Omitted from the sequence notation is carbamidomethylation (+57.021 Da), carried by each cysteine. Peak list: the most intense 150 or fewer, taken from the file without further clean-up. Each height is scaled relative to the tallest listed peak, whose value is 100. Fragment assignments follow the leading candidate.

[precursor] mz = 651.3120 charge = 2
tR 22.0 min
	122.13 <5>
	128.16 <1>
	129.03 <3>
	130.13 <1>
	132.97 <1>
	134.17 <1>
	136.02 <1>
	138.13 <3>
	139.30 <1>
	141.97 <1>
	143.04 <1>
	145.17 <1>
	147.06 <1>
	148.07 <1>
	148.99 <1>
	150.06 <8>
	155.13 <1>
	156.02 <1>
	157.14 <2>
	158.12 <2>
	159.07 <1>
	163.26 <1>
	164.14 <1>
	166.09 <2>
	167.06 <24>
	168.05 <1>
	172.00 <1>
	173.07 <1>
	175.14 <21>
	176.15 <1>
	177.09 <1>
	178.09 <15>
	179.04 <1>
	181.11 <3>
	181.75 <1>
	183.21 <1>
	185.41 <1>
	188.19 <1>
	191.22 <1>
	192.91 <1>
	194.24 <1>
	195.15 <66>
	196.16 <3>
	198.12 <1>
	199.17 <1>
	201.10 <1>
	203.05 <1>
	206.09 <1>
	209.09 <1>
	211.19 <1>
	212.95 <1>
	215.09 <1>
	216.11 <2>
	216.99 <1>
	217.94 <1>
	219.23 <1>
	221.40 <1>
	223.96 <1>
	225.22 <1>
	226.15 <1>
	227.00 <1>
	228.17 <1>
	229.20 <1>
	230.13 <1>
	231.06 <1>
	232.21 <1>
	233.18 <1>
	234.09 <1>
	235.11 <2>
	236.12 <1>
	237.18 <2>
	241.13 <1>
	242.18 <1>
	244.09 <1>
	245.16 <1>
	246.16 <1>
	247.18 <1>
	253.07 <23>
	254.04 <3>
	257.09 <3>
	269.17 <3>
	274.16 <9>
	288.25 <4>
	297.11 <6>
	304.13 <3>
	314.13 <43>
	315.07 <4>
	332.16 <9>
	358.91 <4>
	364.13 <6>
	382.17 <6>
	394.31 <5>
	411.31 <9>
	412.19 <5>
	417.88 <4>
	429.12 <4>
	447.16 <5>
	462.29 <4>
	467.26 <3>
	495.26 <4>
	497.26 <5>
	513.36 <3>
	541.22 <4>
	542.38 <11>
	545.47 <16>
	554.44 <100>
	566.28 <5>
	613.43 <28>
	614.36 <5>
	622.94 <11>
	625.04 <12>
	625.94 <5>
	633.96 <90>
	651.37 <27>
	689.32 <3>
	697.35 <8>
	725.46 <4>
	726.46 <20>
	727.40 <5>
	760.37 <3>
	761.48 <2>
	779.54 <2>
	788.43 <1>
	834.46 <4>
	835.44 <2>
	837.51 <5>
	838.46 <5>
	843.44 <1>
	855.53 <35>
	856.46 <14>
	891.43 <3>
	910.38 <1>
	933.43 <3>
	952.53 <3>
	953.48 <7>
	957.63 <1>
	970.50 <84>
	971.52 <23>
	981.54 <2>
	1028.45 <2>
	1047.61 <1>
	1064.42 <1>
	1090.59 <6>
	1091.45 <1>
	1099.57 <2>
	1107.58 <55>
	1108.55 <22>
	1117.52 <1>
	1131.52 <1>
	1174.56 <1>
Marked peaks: y1+ +R 175.14; y2+ +V 274.16; y3+ +H 411.31; y4+ +M 542.38; y5+ +A 613.43; y6+ +L 726.46; y7+ +E 855.53; y8+ +D 970.50; y9+ +H 1107.58; y9++ 554.44; y10++ +H 622.94; b2+ +GH 195.15; b3+ +H 332.16; b4+ +D 447.16; b6+ +EL 689.32; b7+ +A 760.37; b8+ +M 891.43; b9+ +H 1028.45; y3-NH3+ 394.31; y7-H2O+ 837.51; y8-H2O+ 952.53; y8-NH3+ 953.48; y9-NH3+ 1090.59; y9-H2O++ 545.47; b2-NH3+ 178.09; b3-H2O+ 314.13; b4-H2O+ 429.12; a2+ 167.06; a3+ 304.13; y5+ isotope 614.36; y6+ isotope 727.40; b7+ isotope 761.48; y7+ isotope 856.46; y8+ isotope 971.52; y9-NH3+ isotope 1091.45; y9+ isotope 1108.55
Candidate peptides:
* GHHDELAMHVR, firm
PTMs: none
Molecular formula: C54H84N20O16S
Calculated mass: 1300.6095 Da
Mass error: -0.0 ppm
Bonds covered: 10 of 10
From protein: 3-oxoadipate enol-lactone hydrolase/4-carboxymuconolactone decarboxylase (MSMEI_2542, I7FBV6)
Residues: 74-84
Measured neutral mass: 1300.609 Da
Order taken from the database: none

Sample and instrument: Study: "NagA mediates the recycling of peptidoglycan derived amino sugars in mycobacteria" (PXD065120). Species: Mycolicibacterium smegmatis. Sample conditions: material: whole cells; medium: Middlebrook 7H9; time: mid-exponential phase (OD600 0.8); genotype: nagA deletion mutant. Cleavage enzyme: trypsin. Data acquired on Orbitrap Fusion. Fragments were measured at unit resolution, so match them within 0.5 m/z.